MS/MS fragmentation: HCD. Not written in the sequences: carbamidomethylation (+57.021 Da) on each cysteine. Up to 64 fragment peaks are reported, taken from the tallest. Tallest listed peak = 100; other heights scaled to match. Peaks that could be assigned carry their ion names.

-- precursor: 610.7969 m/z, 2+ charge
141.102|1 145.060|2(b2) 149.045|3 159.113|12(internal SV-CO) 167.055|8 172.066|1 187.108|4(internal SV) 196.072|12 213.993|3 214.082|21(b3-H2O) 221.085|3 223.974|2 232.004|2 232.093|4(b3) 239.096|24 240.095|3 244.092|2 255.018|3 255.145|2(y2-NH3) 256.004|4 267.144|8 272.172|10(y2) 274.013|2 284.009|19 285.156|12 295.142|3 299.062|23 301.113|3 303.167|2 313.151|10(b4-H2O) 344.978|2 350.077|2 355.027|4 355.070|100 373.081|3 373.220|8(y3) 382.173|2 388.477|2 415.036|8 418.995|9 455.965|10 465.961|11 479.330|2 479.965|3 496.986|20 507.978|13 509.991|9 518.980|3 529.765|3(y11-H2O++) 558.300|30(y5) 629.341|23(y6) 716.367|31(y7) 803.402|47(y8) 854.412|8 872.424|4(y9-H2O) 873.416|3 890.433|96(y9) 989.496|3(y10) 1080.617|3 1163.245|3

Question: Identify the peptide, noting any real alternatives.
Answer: GSSVSSSAGQTPR (99%)

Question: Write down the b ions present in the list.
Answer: b2 and b3.